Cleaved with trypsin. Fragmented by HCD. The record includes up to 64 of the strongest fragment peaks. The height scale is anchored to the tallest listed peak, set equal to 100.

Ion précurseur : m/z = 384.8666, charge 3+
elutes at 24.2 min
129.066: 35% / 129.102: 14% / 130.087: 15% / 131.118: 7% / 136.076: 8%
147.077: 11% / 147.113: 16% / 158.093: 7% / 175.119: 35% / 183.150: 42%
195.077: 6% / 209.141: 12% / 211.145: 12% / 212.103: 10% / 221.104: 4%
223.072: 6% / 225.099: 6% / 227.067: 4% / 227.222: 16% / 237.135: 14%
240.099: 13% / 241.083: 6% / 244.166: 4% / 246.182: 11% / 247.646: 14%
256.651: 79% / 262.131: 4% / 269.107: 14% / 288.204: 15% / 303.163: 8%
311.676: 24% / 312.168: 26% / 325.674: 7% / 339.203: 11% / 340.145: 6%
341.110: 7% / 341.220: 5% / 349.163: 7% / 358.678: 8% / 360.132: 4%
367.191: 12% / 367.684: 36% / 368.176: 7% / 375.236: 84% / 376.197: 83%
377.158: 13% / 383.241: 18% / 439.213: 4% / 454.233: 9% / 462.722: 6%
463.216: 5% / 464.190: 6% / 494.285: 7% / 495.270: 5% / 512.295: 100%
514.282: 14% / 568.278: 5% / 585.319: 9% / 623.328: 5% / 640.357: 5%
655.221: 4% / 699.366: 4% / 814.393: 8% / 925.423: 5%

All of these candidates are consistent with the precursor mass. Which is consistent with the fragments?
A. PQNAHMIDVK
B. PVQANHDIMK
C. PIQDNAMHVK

C, sequence PIQDNAMHVK. Per candidate, the matched b and y ions number 2 for A, 1 for B and 11 for C.

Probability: 99%
Peak annotations:
y1 147.113
y2 246.182
y3 383.241
y4 514.282
y5 585.319
y6 699.366
y7 814.393
b2 211.145
b3 339.203
b4 454.233
b5 568.278
y1-H2O 129.102
y1-NH3 130.087
y8-NH3 925.423
y8-H2O++ 462.722
y8-NH3++ 463.216
a2 183.150